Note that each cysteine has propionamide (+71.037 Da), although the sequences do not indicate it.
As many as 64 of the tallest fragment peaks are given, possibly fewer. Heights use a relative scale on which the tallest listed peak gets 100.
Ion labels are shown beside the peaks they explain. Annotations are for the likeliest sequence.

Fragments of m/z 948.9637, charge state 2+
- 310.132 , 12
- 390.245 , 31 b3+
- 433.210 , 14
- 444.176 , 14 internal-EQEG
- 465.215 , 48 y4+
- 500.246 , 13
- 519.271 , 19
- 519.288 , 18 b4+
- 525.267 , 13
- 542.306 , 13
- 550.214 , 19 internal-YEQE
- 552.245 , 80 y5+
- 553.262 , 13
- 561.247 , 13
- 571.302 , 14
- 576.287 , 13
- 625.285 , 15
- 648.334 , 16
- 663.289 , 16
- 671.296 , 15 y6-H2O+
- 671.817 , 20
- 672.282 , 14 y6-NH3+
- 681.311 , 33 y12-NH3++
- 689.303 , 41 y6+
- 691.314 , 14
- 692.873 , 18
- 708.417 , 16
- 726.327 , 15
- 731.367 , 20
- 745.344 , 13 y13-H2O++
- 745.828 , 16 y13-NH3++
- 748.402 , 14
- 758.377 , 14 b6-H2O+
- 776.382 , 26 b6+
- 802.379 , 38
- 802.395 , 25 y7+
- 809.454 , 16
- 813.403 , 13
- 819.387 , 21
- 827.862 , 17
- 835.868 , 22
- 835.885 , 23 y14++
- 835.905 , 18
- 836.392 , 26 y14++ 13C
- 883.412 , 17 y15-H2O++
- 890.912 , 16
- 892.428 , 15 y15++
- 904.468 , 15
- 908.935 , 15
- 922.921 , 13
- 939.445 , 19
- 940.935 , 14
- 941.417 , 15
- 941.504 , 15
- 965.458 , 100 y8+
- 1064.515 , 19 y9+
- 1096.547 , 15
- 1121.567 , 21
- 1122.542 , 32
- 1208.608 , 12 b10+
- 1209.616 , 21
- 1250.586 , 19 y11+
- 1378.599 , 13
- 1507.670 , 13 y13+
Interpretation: IIYEQEGVYIHSSCGK (confidence 99%)
Molecular formula: C84H129N21O27S
Explained intensity: 49%
Bonds covered: 12 of 15
Organism: Homo sapiens

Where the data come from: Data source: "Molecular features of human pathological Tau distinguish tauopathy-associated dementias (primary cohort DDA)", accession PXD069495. The origin of the sample is Homo sapiens. Conditions of this sample: material: cerebral cortex; clinical group: Alzheimer disease; extract: sarkosyl-insoluble fraction. For digestion, trypsin was used. What were the spectra measured on? timsTOF Pro.